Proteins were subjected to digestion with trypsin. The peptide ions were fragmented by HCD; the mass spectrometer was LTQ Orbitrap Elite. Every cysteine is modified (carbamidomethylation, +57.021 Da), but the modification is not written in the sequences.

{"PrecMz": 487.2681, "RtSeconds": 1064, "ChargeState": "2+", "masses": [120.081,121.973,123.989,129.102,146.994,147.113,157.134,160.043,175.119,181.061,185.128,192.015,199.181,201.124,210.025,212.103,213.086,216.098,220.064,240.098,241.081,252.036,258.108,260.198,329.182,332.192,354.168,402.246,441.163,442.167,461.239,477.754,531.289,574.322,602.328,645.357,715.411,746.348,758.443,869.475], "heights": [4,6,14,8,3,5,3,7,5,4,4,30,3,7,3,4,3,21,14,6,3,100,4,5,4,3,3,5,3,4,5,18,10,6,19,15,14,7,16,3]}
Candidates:
  SQLAIEQGK (very strong)
Modifications: none
Elemental formula: C41H72N12O15
Precursor mass error: -2.4 ppm
Matched intensity: 21%
Residues whose order the peaks leave open: S1-Q2, Q7-G8
Fragment annotation: {"129.102": "y1-H2O", "147.113": "y1", "216.098": "b2", "329.182": "b3", "332.192": "y3", "461.239": "y4", "574.322": "y5", "645.357": "y6", "758.443": "y7", "869.475": "y8-NH3"}